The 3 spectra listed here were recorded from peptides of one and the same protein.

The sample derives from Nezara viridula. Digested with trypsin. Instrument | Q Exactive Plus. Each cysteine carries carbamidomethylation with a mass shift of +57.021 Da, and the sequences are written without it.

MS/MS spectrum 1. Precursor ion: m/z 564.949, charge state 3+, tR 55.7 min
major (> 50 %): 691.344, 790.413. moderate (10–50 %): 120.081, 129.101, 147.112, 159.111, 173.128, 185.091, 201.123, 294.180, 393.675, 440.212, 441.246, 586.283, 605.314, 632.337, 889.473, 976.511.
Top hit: SPSSVQMSVVSYFFK
ID confidence: 99%
Ions assigned:
y1 147.112
y2 294.180
y3 441.246
y5 691.344
y6 790.413
y7 889.473
y8 976.511
b2 185.091
b6 586.283
y1-18 129.101
b5-18 440.212
F immonium 120.081

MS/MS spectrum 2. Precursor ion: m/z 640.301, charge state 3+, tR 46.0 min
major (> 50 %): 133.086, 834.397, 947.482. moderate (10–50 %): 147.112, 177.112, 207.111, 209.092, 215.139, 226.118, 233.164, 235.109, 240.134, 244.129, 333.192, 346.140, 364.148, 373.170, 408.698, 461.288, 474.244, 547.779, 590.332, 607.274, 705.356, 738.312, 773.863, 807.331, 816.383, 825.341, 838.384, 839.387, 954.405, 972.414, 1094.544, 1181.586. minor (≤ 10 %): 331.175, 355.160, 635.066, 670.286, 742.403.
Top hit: DKESFMSFIEDEKWK
ID confidence: 99%
Ions assigned:
y1 147.112
y2 333.192
y3 461.288
y4 590.332
y5 705.356
y6 834.397
y7 947.482
y7(2+) 474.244
y8 1094.544
y8(2+) 547.779
y9 1181.586
y12(2+) 773.863
y13(2+) 838.384
b2 244.129
b3 373.170
b5 607.274
b6 738.312
b7 825.341
b8 972.414
y6-18 816.383
y6-18(2+) 408.698
b2-18 226.118
b3-18 355.160
b7-18 807.331
b8-18 954.405
int SF-28 207.111
int SF 235.109
int ESF-18 346.140
int ESF 364.148

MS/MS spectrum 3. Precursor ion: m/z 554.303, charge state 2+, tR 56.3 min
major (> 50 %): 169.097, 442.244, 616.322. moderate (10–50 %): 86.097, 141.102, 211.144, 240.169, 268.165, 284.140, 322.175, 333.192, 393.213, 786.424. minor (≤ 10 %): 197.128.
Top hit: [-17.0265]-QIPAVPWWK
ID confidence: 99%
Ions assigned:
y2 333.192
y4 616.322
y6 786.424
y7(2+) 442.244
b3 322.175
b4 393.213
a2 197.128
int PA-28 141.102
int PA 169.097
int IP 211.144
int PAV 268.165
int PW 284.140
L/I immonium 86.097

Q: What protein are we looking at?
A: Thioredoxin-related transmembrane protein 1 (NEZAVI_LOCUS230, A0A9P0H1C7).

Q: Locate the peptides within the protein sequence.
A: DKESFMSFIEDEKWK (115-129), QIPAVPWWK (130-138), SPSSVQMSVVSYFFK (139-153).

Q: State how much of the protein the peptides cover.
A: Covered residues: 39/254 (15%).